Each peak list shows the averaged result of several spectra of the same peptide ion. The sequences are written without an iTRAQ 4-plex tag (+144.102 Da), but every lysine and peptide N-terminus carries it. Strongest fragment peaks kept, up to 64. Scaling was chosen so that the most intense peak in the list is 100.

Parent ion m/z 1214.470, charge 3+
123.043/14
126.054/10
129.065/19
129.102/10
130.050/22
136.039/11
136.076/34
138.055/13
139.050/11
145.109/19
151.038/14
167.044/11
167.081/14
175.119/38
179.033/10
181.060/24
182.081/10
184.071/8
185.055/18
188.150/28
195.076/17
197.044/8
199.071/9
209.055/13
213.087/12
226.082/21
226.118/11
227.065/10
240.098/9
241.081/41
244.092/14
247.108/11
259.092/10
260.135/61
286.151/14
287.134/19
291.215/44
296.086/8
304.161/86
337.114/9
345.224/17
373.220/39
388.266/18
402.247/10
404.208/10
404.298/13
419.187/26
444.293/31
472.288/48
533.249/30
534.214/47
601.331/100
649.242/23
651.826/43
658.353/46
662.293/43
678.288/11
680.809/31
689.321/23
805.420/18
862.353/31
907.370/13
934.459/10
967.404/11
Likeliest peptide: DIVEGFET[Phospho]NVS[Phospho]DNEES[Phospho]DQKDNVDDDER [99%]
PTMs: phosphorylation on T8, phosphorylation on S11 and phosphorylation on S16 | Formula: C132[13C]6H216N37[15N]2O70P3 | Theoretical neutral mass: 3640.3896 Da | Intensity explained: 56% | Order not fixed by the main ion series: T8-D17, Q18-D20, N21-V22
Ions assigned:
145.11: intact tag
175.12: y1
226.08: internal-NE-H2O
241.08: internal-EE-H2O
244.09: internal-NE
259.09: internal-EE
260.14: b1
286.15: y2-H2O
287.13: y2-NH3
304.16: y2
345.22: a2
373.22: b2
419.19: y3
444.29: a3
472.29: b3
534.21: y4
601.33: b4
649.24: y5
658.35: b5
680.81: y10-NH3(2+)
689.32: y10(2+)
805.42: b6
862.35: y7
934.46: b7
967.40: y15-H3PO4(2+)

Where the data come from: The sample comes from Plasmodium falciparum. Method used for fragmentation: HCD.